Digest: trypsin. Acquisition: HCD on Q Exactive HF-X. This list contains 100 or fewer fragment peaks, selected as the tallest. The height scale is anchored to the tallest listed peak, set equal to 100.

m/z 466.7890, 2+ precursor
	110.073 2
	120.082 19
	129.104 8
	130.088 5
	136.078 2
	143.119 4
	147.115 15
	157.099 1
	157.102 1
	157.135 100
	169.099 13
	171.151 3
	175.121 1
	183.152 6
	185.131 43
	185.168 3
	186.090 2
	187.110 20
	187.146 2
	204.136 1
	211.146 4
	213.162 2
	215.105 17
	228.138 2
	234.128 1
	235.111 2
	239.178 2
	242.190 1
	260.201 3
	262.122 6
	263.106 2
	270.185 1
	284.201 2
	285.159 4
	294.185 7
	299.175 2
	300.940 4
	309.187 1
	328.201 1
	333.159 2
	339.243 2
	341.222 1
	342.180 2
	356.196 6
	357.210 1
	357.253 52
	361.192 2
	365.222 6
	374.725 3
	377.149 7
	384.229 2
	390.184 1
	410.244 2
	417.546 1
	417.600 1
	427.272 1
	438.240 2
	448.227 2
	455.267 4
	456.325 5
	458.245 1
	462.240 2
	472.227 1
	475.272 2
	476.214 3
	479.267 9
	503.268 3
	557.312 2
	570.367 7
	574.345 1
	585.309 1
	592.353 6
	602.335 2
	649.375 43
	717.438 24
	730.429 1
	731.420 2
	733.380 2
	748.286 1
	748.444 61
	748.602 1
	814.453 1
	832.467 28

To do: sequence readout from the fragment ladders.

For the precursor at m/z 466.7890 in charge state 2+, the neutral mass is 931.563 Da.

y series, reading in from the C-terminus, initial value water plus a proton (19.018):
y1 147.115: +128.097 = K
y2 294.185: +147.070 = F
y3 365.222: +71.037 = A
y4 479.267: +114.045 = N
y5 592.353: +113.086 = L/I
y6 649.375: +57.022 = G
y7 748.444: +99.069 = V
Subtract the last y ion from the whole peptide (MH+): 184.13 = possibly A + L/I

b fragments, read from the N-terminus, starting with one proton (1.007):
b2 185.131: +184.124 = possibly A + L/I
b3 284.201: +99.070 = V
b4 341.222: +57.021 = G

These steps get as far as <gap 184.124>VGLNAFK, leaving the gaps open. L is written for L/I.

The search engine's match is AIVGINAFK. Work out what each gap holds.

AI weighs 184.121, for the gap of 184.124.
Whole peptide: calculated 931.549 Da, measured 931.563.

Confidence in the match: 99%
Ion assignments: 147.115 is y(1) +K | 294.185 is y(2) +F | 365.222 is y(3) +A | 479.267 is y(4) +N | 592.353 is y(5) +I | 649.375 is y(6) +G | 748.444 is y(7) +V | 374.725 is y(7)^2 | 185.131 is b(2) +AI | 284.201 is b(3) +V | 341.222 is b(4) +G | 129.104 is y(1)-18 | 130.088 is y(1)-17 | 462.240 is y(4)-17 | 731.420 is y(7)-17 | 157.135 is a(2) | 157.099 is int VG | 185.168 is int IV-28 | 186.090 is int NA | 213.162 is int IV | 228.138 is int IN | 270.185 is int IVG | 285.159 is int GIN | 299.175 is int INA | 333.159 is int NAF | 356.196 is int GINA | 384.229 is int VGIN | 120.082 is immonium F
Apparently also in the isolation window: VDFNVPIK (2+, m/z 466.27): 215.105 is b(2) | 260.201 is y(2) | 357.253 is y(3) | 456.325 is y(4) | 570.367 is y(5) | 717.438 is y(6) | 832.467 is y(7)